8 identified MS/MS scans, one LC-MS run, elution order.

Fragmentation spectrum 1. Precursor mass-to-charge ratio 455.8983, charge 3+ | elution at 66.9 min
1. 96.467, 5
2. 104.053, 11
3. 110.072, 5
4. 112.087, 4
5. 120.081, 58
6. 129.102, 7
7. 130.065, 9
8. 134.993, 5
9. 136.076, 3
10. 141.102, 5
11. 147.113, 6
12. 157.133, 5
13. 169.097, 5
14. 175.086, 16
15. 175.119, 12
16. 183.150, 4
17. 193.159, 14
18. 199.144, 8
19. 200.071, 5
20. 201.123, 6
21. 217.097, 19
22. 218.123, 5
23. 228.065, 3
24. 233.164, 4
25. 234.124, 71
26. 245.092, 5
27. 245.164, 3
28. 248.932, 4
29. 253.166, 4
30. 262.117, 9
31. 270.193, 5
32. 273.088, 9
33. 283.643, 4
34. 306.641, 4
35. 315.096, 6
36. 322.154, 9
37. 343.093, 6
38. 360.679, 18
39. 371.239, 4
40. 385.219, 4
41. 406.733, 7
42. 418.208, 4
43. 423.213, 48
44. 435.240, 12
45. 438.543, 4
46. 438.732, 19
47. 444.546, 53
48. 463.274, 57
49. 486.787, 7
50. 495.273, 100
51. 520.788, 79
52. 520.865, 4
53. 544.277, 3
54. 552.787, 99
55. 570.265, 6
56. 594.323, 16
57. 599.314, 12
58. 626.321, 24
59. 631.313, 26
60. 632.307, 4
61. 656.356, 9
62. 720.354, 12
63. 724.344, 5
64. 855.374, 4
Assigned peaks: [(495.273, "y8++"), (552.787, "y9++"), (520.788, "y9-CH4SO++"), (234.124, "a2"), (120.081, "immonium F"), (463.274, "y8-CH4SO++"), (626.321, "y10++"), (438.732, "y7++"), (360.679, "y6++"), (594.323, "y10-CH4SO++"), (720.354, "y6"), (175.119, "y1"), (435.240, "y3"), (104.053, "immonium M"), (262.117, "b2"), (656.356, "y6-CH4SO"), (322.154, "y2"), (406.733, "y7-CH4SO++"), (245.092, "b2-NH3"), (270.193, "internal LR"), (218.123, "y3++"), (385.219, "internal DLR"), (283.643, "y4++"), (371.239, "y3-CH4SO"), (112.087, "immonium R-NH3"), (418.208, "y3-NH3"), (544.277, "y9-NH3++")]
Candidates:
- NFDLRPGMIM[Oxidation]R	very high
PTMs: oxidation on M10
Monoisotopic mass: 1364.6693 Da
Source protein: S-adenosylmethionine synthase (WBGene00092819, A0A2A6BEC4)

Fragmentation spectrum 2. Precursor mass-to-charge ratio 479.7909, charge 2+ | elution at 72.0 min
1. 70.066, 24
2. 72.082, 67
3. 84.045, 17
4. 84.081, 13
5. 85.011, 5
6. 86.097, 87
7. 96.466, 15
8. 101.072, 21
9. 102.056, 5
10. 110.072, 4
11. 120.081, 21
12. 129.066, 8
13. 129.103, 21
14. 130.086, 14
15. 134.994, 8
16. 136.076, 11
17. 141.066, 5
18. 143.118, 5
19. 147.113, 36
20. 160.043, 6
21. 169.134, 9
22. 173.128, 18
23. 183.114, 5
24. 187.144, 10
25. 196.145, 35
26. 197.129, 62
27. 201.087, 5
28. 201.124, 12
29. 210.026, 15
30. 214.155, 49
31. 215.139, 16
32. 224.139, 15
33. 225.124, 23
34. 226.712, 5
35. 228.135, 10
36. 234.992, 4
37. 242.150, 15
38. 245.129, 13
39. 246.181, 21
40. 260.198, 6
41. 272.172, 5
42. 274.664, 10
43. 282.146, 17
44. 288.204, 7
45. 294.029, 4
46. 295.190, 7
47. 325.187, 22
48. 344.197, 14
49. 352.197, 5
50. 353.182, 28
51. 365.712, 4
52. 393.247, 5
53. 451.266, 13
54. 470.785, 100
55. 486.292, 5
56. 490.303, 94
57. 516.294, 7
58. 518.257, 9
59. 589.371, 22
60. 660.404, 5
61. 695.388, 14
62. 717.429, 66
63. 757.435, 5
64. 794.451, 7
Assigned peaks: [(470.785, "precursor-H2O++"), (490.303, "y4"), (86.097, "immonium L/I"), (72.082, "immonium V"), (717.429, "y7"), (197.129, "internal VP"), (214.155, "a2"), (147.113, "y1"), (353.182, "b4-NH3"), (70.066, "immonium P"), (225.124, "b2-NH3"), (325.187, "internal GAVP"), (589.371, "y5"), (101.072, "a1"), (120.081, "immonium F"), (246.181, "y2"), (129.103, "y1-H2O"), (282.146, "b3-NH3"), (84.045, "immonium Q-NH3"), (224.139, "b2-H2O"), (242.150, "b2"), (130.086, "y1-NH3"), (695.388, "b7-H2O"), (344.197, "internal VPF"), (451.266, "b5-H2O"), (84.081, "immonium K-NH3"), (245.129, "internal PF"), (228.135, "internal GAV"), (169.134, "internal VP-CO"), (129.066, "internal GA"), (295.190, "y5++"), (794.451, "b8-H2O"), (393.247, "y3"), (352.197, "b4-H2O"), (660.404, "y6")]
Candidates:
- QLGAVPFVK	very high
PTMs: none
Monoisotopic mass: 957.5648 Da

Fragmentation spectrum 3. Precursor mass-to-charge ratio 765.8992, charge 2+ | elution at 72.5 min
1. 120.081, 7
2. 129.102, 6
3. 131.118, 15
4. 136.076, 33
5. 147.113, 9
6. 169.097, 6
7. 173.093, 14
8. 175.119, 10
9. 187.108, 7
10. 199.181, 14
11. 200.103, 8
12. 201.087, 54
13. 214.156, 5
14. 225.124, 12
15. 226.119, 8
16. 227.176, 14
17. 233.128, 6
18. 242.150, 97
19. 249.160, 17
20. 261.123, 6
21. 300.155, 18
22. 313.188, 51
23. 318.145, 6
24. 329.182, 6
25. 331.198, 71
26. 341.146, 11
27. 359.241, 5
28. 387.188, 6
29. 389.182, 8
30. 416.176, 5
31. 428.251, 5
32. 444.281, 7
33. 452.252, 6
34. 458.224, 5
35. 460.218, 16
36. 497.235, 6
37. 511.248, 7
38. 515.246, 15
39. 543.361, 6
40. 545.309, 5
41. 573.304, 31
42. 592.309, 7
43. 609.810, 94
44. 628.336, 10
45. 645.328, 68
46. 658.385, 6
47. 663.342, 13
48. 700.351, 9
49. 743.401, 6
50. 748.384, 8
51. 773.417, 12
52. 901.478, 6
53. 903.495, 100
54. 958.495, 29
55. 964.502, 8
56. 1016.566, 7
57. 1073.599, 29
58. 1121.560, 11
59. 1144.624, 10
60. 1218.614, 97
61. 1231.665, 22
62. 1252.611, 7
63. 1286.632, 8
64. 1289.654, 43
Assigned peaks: [(242.150, "b2"), (1218.614, "y11"), (609.810, "y11++"), (645.328, "y12++"), (313.188, "b3"), (1289.654, "y12"), (136.076, "immonium Y"), (573.304, "b5"), (958.495, "y9"), (300.155, "internal DAL"), (460.218, "internal QAPY"), (225.124, "b2-NH3"), (773.417, "y7"), (1121.560, "y10"), (175.119, "y1"), (700.351, "y13-H2O++"), (200.103, "internal QA"), (389.182, "internal APYG"), (169.097, "internal AP"), (901.478, "y8"), (658.385, "y6"), (261.123, "internal PY"), (233.128, "internal PY-CO"), (318.145, "internal PYG"), (543.361, "y5"), (545.309, "a5"), (359.241, "y3"), (214.156, "a2")]
Candidates:
- IQAPYGQDDALAIR	very high
PTMs: none
Monoisotopic mass: 1529.7838 Da
Source protein: Protein-lysine N-methyltransferase WBGene00092317 (WBGene00092317, A0A2A6CDI3)

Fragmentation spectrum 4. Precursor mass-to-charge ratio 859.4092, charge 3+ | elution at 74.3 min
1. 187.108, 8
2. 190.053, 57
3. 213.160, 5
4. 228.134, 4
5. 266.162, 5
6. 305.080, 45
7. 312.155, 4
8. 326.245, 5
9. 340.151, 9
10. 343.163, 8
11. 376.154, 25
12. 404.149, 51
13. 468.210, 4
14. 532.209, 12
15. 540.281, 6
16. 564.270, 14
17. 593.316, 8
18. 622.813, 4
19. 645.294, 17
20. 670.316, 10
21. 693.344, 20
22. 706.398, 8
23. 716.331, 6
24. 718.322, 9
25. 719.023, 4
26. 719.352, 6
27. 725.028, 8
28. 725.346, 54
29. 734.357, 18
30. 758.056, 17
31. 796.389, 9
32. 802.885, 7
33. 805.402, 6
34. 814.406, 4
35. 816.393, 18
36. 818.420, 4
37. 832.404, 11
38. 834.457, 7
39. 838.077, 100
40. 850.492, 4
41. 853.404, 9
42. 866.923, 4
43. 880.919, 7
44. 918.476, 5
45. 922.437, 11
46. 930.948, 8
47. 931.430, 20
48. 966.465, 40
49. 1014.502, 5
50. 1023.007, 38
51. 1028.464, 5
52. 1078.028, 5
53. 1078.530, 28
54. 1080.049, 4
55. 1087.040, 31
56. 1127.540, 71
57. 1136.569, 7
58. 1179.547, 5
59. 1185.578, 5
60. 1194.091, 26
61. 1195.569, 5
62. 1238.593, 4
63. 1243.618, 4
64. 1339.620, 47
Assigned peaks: [(838.077, "precursor-CH4SO+++"), (1127.540, "y9"), (190.053, "b1"), (725.346, "b12++"), (404.149, "b3"), (1339.620, "y11"), (305.080, "b2"), (966.465, "y16++"), (1023.007, "y17++"), (1087.040, "y18++"), (1078.530, "y18-NH3++"), (1194.091, "y20++"), (376.154, "a3"), (931.430, "y7"), (734.357, "y12++"), (816.393, "y6"), (758.056, "y19+++"), (645.294, "b5"), (564.270, "y9++"), (532.209, "b4"), (922.437, "y15-NH3++"), (670.316, "y11++"), (853.404, "precursor-H2O+++"), (796.389, "y20+++"), (340.151, "b3-CH4SO"), (930.948, "y15++"), (343.163, "internal DVQ"), (725.028, "y18+++"), (802.885, "y13++"), (1136.569, "y19++"), (880.919, "b15++"), (540.281, "y4"), (716.331, "b6"), (1014.502, "y17-NH3++"), (266.162, "internal HK"), (1185.578, "y20-NH3++"), (1078.028, "y18-H2O++"), (228.134, "internal VQ"), (814.406, "b14-H2O++"), (312.155, "internal DPV"), (866.923, "y14++"), (468.210, "b4-CH4SO")]
Candidates:
- [Acetyl]-M[Oxidation]DVQLAQQHKPDPVDFEYTTR	very high
PTMs: acetylation on the N-terminus and oxidation on M1
Monoisotopic mass: 2575.2013 Da

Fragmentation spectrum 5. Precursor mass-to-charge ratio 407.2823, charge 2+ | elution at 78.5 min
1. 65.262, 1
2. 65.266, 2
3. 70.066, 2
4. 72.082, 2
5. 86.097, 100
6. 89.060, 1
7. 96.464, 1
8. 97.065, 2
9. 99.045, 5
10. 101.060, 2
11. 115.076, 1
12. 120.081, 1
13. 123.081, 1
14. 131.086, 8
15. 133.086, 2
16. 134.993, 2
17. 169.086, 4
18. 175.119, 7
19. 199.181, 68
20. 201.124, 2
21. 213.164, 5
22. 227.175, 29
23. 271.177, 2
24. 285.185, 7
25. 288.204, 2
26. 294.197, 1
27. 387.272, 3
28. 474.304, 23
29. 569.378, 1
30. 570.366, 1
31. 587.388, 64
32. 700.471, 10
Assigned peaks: [(86.097, "immonium L/I"), (199.181, "a2"), (587.388, "y5"), (227.175, "b2"), (474.304, "y4"), (700.471, "y6"), (175.119, "y1"), (387.272, "y3"), (271.177, "y2-NH3"), (72.082, "immonium V"), (288.204, "y2"), (201.124, "internal LS"), (569.378, "y5-H2O"), (294.197, "y5++"), (570.366, "y5-NH3")]
Candidates:
- LLLSVIR	high
PTMs: none
Monoisotopic mass: 812.5484 Da

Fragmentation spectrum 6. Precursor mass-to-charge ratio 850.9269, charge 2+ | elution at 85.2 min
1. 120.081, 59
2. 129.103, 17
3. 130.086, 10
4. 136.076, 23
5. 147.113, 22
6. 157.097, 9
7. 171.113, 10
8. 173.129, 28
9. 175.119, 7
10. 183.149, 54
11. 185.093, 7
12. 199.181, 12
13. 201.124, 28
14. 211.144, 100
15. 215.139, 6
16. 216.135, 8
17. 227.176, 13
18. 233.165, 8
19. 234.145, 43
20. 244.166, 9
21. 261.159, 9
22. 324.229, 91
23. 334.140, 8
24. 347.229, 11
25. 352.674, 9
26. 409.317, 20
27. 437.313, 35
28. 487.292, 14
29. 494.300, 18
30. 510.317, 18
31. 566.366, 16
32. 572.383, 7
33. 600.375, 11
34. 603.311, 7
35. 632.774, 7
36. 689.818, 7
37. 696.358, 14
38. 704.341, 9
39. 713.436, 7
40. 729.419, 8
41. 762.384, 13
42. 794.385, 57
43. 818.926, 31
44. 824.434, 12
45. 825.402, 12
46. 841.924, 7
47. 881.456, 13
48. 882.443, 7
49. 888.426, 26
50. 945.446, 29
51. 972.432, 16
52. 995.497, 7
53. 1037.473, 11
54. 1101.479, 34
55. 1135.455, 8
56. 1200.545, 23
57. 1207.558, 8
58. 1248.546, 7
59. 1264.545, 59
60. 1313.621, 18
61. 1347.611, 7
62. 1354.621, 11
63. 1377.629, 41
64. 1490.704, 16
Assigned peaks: [(211.144, "b2"), (324.229, "b3"), (120.081, "immonium F"), (1264.545, "y10"), (794.385, "y13++"), (183.149, "a2"), (234.145, "y2"), (1377.629, "y11"), (437.313, "b4"), (1101.479, "y9"), (818.926, "precursor-CH4SO++"), (173.129, "internal LS-CO"), (201.124, "internal LS"), (1200.545, "y10-CH4SO"), (136.076, "immonium Y"), (147.113, "y1"), (409.317, "a4"), (494.300, "y4"), (1313.621, "y11-CH4SO"), (129.103, "y1-H2O"), (972.432, "y8"), (1490.704, "y12"), (487.292, "internal PILY"), (696.358, "y6"), (762.384, "y13-CH4SO++"), (227.176, "internal IL"), (825.402, "y7"), (199.181, "internal IL-CO"), (600.375, "b5"), (1354.621, "b11"), (1037.473, "y9-CH4SO"), (347.229, "y3"), (130.086, "y1-NH3"), (261.159, "internal FL"), (1207.558, "b10"), (233.165, "internal FL-CO"), (729.419, "b6"), (216.135, "y2-H2O"), (841.924, "precursor-H2O++"), (632.774, "y10++"), (572.383, "a5")]
Candidates:
- LPILYEM[Oxidation]ESDFLSK	very high
PTMs: oxidation on M7
Monoisotopic mass: 1699.8379 Da
Source protein: Helicase (WBGene00104976, A0A2A6BB78)

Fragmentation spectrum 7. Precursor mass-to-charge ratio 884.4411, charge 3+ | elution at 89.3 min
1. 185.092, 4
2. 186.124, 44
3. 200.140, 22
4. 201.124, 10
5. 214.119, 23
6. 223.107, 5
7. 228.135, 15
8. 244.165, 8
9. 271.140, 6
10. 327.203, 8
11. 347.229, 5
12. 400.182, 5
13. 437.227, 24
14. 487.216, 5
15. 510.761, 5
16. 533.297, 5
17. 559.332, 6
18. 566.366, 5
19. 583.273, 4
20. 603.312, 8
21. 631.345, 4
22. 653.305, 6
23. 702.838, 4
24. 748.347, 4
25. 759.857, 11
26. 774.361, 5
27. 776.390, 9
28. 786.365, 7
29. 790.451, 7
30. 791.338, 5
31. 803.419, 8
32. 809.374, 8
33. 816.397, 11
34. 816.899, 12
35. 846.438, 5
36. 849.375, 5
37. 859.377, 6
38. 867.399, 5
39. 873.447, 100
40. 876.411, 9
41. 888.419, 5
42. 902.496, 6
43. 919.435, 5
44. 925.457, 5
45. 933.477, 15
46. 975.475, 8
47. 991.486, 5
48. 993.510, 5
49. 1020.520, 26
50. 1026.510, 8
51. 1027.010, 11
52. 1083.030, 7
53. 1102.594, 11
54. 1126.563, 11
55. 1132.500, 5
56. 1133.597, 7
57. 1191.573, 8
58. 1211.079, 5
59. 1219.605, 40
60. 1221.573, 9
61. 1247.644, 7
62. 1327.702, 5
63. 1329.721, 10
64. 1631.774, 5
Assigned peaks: [(873.447, "y8"), (186.124, "a2"), (1219.605, "y22++"), (1020.520, "y9"), (437.227, "y8++"), (214.119, "b2"), (200.140, "internal NL-CO"), (228.135, "internal NL"), (933.477, "y16++"), (816.899, "b15++ isotope"), (1027.010, "y18++ isotope"), (759.857, "b14++"), (1126.563, "y20++"), (816.397, "b15++"), (201.124, "internal SL"), (776.390, "y7"), (327.203, "internal PTK"), (1026.510, "y18++"), (1247.644, "y11"), (1133.597, "y10"), (786.365, "b8"), (271.140, "b3"), (1631.774, "b15"), (510.761, "y9++"), (1211.079, "y22-NH3++"), (400.182, "b4"), (487.216, "b5"), (347.229, "y3"), (533.297, "y5"), (702.838, "b13++"), (583.273, "b6-NH3")]
Candidates:
- NVGESLADPTKYENLFPGWADSLK	very high
PTMs: none
Monoisotopic mass: 2650.2915 Da
Source protein: Beta'-coat protein (WBGene00103197, A0A2A6BEG8)

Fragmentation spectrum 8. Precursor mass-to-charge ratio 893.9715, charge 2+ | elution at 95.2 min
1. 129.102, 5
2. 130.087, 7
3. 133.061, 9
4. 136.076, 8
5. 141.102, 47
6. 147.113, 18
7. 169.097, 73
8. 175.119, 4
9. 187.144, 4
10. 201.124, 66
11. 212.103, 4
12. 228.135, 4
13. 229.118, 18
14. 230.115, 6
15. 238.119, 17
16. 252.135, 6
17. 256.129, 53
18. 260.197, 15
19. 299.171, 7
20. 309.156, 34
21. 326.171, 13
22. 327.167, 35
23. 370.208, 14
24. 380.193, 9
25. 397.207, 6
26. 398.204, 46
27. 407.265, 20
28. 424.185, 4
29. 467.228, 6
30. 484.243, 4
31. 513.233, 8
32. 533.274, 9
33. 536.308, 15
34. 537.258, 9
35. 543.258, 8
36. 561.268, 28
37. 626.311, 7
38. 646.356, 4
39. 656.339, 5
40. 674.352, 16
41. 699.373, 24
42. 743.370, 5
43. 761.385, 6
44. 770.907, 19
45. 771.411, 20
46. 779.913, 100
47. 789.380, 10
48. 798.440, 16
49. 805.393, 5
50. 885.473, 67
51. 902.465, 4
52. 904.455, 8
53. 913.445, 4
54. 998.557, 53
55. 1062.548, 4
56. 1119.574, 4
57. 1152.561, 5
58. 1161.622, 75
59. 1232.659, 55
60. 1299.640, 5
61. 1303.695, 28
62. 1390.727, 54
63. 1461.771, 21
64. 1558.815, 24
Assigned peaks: [(779.913, "y14++"), (1161.622, "y9"), (169.097, "internal PA"), (885.473, "y7"), (201.124, "a2"), (1232.659, "y10"), (1390.727, "y12"), (256.129, "internal PAS"), (998.557, "y8"), (141.102, "internal PA-CO"), (398.204, "internal PASAA"), (327.167, "internal PASA"), (561.268, "internal PASAAY"), (1303.695, "y11"), (699.373, "y5"), (1558.815, "y14"), (1461.771, "y13"), (407.265, "y3"), (771.411, "y14-H2O++ isotope"), (770.907, "y14-H2O++"), (229.118, "b2"), (147.113, "y1"), (238.119, "internal PAS-H2O"), (798.440, "y6"), (260.197, "y2"), (536.308, "y4"), (326.171, "b3"), (789.380, "b8"), (136.076, "immonium Y"), (626.311, "b7"), (130.087, "y1-NH3"), (397.207, "b4"), (230.115, "internal ASA"), (761.385, "a8"), (129.102, "y1-H2O"), (484.243, "b5"), (902.465, "b9"), (212.103, "internal ASA-H2O")]
Candidates:
- DIPASAAYLSVYEFLK	very high
PTMs: none
Monoisotopic mass: 1785.9189 Da
Source protein: Dif-1 (WBGene00280978, A0A2A6BXT1)

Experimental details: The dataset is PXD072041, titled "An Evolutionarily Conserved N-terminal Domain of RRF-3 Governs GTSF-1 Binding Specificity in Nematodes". The study covers Caenorhabditis briggsae and Pristionchus pacificus. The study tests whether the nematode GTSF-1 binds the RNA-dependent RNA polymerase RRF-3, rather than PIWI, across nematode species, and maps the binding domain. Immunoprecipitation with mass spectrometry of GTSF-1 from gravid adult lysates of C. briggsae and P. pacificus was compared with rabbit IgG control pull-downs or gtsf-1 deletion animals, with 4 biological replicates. The proteins were cleaved with trypsin. The spectra come from Q Exactive Plus, and fragmentation was by HCD.